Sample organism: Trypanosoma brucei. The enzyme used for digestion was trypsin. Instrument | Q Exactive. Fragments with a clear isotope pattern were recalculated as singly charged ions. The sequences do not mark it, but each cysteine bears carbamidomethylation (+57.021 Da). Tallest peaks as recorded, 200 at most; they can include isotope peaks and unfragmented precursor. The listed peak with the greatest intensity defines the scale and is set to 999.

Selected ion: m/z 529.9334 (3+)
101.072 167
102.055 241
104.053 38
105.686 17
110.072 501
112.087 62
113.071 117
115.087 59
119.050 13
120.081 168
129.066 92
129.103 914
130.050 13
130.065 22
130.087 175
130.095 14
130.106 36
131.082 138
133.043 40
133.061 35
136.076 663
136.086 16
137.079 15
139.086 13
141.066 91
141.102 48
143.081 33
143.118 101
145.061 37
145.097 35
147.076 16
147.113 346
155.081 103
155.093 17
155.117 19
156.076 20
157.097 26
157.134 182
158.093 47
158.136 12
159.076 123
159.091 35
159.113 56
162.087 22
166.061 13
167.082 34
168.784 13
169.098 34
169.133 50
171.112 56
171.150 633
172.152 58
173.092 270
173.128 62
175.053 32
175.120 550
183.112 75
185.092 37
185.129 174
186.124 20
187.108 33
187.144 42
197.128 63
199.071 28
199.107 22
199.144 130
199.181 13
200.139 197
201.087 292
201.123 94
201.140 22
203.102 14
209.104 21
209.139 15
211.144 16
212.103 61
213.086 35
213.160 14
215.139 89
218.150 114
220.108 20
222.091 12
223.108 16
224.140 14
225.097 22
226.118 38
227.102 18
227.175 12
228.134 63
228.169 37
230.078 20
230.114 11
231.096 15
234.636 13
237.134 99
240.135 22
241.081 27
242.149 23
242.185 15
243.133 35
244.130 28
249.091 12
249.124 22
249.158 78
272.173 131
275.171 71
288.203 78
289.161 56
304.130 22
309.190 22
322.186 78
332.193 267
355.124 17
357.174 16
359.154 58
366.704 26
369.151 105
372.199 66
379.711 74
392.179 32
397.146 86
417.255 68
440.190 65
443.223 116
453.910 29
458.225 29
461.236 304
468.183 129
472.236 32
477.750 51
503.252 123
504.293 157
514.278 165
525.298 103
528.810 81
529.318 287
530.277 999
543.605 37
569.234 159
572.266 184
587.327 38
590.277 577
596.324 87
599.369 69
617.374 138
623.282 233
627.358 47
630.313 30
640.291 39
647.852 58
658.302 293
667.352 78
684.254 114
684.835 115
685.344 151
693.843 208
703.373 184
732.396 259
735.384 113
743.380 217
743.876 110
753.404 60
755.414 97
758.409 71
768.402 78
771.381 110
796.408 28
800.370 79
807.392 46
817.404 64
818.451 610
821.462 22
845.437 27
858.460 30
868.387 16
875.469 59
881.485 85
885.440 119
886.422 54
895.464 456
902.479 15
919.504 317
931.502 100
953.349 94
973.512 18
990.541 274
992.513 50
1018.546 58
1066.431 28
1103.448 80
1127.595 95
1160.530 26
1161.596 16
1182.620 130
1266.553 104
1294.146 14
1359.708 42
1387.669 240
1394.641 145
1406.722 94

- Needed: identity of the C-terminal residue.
  Lysine, K.

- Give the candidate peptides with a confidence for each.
  AEVKDDINIEEGGAK
Confidence: secure

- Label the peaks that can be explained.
  immonium E 102.055
y1-18 129.103
y1-17 130.087
y1 147.113
a2 173.092
y2-18 200.139
b2 201.087
y2-17 201.123
y2-18 isotope 201.140
y2 218.150
y3 275.171
y4 332.193
internal KDD 359.154
b8^2+ 443.223
internal VKDD 458.225
y5 461.236
y6-18 572.266
y6 590.277
a6 630.313
b6-18 640.291
b6 658.302
y7-18 685.344
y7 703.373
b7 771.381
y8-17 800.370
y8 817.404
b8 885.440
y11 1160.530